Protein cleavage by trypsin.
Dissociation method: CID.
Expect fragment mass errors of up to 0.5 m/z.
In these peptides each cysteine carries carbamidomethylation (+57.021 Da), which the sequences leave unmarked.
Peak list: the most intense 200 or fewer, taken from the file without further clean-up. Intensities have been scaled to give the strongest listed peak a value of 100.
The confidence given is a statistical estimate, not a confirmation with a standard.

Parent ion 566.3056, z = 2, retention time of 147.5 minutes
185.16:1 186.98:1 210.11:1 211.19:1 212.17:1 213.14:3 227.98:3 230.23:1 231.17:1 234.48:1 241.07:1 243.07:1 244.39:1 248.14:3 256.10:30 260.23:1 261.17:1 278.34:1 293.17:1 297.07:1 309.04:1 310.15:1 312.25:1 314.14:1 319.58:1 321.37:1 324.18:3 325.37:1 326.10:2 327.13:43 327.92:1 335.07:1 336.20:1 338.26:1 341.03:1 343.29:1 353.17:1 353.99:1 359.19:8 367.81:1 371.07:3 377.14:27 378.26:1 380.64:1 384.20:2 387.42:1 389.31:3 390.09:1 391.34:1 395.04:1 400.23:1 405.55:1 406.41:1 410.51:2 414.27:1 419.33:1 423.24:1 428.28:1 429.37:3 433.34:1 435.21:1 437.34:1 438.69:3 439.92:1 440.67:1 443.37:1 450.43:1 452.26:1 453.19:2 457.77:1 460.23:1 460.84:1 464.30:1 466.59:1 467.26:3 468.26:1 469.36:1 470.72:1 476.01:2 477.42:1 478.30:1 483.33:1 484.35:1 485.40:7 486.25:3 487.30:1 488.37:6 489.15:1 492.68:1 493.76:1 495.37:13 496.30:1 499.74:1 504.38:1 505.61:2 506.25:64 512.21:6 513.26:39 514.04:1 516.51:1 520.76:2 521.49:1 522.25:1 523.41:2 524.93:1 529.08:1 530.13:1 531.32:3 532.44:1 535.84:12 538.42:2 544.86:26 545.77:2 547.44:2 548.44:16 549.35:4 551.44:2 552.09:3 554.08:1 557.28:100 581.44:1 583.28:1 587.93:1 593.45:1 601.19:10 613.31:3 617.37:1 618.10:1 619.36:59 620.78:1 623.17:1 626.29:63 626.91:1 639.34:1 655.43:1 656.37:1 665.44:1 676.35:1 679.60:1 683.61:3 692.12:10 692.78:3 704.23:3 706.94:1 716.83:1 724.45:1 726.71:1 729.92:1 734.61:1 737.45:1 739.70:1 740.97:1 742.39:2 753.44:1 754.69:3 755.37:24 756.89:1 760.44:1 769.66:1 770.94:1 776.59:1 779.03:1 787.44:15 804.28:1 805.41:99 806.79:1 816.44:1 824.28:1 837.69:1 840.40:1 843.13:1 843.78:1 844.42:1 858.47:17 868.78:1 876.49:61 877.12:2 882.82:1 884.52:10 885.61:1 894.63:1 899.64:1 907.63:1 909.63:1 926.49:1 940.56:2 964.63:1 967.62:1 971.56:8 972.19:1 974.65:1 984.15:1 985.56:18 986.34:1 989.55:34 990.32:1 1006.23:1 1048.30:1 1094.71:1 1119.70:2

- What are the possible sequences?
    [+43.0058]-VIAWLEETK (prob. 90%)

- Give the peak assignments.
  * 248.14 = y2
* 256.10 = b2
* 327.13 = b3
* 359.19 = y3-H2O
* 377.14 = y3
* 378.26 = y3 isotope
* 438.69 = y7^2+
* 488.37 = y4-H2O
* 495.37 = y8^2+ or b4-H2O
* 506.25 = y4
* 513.26 = b4
* 557.28 = prec-H2O^2+
* 619.36 = y5
* 626.29 = b5
* 755.37 = b6
* 787.44 = y6-H2O
* 805.41 = y6
* 858.47 = y7-H2O
* 876.49 = y7
* 884.52 = b7
* 885.61 = b7 isotope
* 971.56 = y8-H2O
* 985.56 = b8
* 989.55 = y8